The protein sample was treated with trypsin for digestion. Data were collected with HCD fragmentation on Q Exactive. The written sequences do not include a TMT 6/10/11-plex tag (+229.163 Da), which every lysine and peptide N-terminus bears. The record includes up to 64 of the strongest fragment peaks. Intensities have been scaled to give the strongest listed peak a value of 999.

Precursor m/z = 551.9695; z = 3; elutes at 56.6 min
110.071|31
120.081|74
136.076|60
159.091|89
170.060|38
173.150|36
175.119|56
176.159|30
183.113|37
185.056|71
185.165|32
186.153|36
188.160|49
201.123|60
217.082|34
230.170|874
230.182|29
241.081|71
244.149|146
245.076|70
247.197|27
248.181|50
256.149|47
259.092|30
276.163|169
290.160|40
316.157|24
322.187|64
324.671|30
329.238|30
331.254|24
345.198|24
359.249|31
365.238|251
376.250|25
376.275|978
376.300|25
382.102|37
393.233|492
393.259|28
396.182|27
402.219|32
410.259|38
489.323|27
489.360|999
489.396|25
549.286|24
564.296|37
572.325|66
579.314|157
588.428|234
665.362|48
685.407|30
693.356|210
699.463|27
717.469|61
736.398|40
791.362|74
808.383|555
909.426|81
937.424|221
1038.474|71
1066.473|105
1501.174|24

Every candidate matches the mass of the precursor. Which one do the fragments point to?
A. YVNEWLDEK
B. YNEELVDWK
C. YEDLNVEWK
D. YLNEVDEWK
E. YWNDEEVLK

The peptide is YWNDEEVLK (E).

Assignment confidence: almost certain
Assignments:
imm(Y)	136.076
imm(W)	159.091
internal DE-CO	217.082
cleaved tag	230.170
internal EE-H2O	241.081
internal DE	245.076
internal EE	259.092
y(1)-NH3	359.249
a(1)	365.238
y(1)	376.275
b(1)	393.233
y(2)	489.360
b(2)	579.314
y(3)	588.428
a(3)	665.362
b(3)	693.356
y(4)-H2O	699.463
y(4)	717.469
b(4)-NH3	791.362
b(4)	808.383
a(5)	909.426
b(5)	937.424
a(6)	1038.474
b(6)	1066.473